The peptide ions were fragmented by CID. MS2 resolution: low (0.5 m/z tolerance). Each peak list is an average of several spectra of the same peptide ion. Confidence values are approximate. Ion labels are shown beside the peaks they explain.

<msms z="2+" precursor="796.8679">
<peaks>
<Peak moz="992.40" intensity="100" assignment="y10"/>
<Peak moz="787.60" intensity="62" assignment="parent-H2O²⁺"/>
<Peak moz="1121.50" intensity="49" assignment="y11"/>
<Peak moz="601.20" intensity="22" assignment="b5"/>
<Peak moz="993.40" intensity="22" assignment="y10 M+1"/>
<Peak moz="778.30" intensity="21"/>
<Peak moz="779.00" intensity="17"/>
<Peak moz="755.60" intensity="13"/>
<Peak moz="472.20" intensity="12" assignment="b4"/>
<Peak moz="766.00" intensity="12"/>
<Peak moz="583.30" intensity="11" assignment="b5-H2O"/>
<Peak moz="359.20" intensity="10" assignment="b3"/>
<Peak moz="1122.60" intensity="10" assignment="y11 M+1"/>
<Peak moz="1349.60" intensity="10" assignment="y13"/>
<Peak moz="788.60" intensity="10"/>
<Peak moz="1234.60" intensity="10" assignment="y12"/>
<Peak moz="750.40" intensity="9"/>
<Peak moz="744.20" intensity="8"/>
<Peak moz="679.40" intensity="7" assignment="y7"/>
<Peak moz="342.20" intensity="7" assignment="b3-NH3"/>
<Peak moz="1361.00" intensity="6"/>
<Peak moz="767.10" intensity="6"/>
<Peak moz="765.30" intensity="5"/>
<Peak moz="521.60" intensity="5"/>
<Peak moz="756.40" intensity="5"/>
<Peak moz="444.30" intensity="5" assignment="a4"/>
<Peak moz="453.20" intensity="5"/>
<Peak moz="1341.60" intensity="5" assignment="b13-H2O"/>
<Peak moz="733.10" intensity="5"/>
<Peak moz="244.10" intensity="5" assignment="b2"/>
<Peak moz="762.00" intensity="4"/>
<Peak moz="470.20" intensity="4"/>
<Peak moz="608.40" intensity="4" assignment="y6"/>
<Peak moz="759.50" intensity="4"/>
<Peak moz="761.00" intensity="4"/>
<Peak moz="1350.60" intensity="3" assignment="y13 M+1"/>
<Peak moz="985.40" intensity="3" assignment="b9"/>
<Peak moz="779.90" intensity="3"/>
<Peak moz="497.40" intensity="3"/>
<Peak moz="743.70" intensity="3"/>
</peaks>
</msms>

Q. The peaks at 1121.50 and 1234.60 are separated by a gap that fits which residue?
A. The peaks are 113.10 apart, matching leucine or isoleucine (L/I) with residue mass 113.08.

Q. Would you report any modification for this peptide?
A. No, none.

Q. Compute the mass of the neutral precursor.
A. 1591.721 Da, where the mass equals 2 times (m/z − 1.00728).

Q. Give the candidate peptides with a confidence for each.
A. NEDIEPSEASTSVSK
Match confidence: very high
Could also be: nothing close

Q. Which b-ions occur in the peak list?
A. b2, b3, b4, b5 and b9.

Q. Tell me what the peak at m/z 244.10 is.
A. That's b2 at m/z 244.10, in other words the first 2 residues (NE), charge 1+.

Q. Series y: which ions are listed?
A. y6, y7, y10, y11, y12 and y13.